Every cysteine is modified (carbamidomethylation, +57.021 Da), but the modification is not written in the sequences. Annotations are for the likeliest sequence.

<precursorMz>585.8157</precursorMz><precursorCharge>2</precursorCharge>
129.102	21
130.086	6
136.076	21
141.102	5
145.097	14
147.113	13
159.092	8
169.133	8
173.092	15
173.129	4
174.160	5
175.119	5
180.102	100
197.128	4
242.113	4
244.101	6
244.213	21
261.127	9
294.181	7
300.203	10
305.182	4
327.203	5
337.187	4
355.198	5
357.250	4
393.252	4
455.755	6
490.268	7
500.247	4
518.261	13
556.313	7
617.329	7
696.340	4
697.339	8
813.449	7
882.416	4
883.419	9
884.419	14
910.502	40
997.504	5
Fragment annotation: 147.11 y_1, 294.18 y_2, 393.25 y_3, 556.31 y_4, 813.45 y_7, 910.50 y_8, 455.76 y_8++, 261.13 b_2, 129.10 y_1-H2O, 130.09 y_1-NH3, 197.13 b_2-CH4SO, 242.11 PGS internal, 355.20 PGSI internal, 518.26 PGSIY internal, 617.33 PGSIYV internal, 136.08 imm Y
Possible peptides:
1. LM(ox)PGSIYVFK [0.99]
Formula: C56H87N11O14S | Monoisotopic mass: 1169.6155 Da | Error: +1.2 ppm | Bonds covered: 6 of 9 | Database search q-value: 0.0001

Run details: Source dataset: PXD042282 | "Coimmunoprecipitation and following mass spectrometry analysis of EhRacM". The sample was prepared from Entamoeba histolytica HM-1:IMSS. Sample conditions: strain: HM-1:IMSS; material: trophozoites; genotype: HA-EhRacM overexpression; treatment: DSP crosslinking; medium: BIS medium; extract: anti-HA co-immunoprecipitation eluate. Digested with trypsin. Mass spectrometer: Orbitrap Fusion Lumos.